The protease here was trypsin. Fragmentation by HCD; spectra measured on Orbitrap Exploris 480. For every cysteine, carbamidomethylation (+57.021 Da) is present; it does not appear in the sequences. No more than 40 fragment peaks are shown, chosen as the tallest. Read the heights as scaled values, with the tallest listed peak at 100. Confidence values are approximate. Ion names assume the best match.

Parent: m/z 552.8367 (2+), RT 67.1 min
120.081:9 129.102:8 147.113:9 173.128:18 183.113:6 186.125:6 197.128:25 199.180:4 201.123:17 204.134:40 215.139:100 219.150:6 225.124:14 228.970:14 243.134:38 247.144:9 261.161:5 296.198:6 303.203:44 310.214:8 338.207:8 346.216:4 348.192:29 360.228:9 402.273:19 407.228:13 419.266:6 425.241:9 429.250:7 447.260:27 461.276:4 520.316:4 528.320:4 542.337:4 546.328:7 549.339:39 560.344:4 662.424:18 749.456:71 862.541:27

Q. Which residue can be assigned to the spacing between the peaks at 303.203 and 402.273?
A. gap=99.070; residue=valine (V); residue mass=99.068

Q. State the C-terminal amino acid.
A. K = lysine.

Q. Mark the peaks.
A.
m/z 147.113: y(1) +K
m/z 204.134: y(2) +G
m/z 303.203: y(3) +V
m/z 402.273: y(4) +V
m/z 549.339: y(5) +F
m/z 662.424: y(6) +I
m/z 749.456: y(7) +S
m/z 862.541: y(8) +I
m/z 243.134: b(2) +EL
m/z 129.102: y(1)-H2O
m/z 186.125: y(2)-H2O
m/z 225.124: b(2)-H2O
m/z 338.207: b(3)-H2O
m/z 425.241: b(4)-H2O
m/z 215.139: a(2)
m/z 173.128: int(IS-CO)
m/z 183.113: int(IS-H2O)
m/z 201.123: int(IS)
m/z 219.150: int(FV-CO)
m/z 247.144: int(FV)
m/z 261.161: int(IF)
m/z 348.192: int(SIF)
m/z 360.228: int(IFV)
m/z 447.260: int(SIFV)
m/z 461.276: int(ISIF)
m/z 120.081: immonium F

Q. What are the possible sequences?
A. ELISIFVVGK
Confidence in the match: 0.99

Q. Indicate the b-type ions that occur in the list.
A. b2.

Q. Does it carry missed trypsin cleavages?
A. None.

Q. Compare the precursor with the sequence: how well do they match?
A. Computed m/z 552.8368, giving -0.2 ppm error.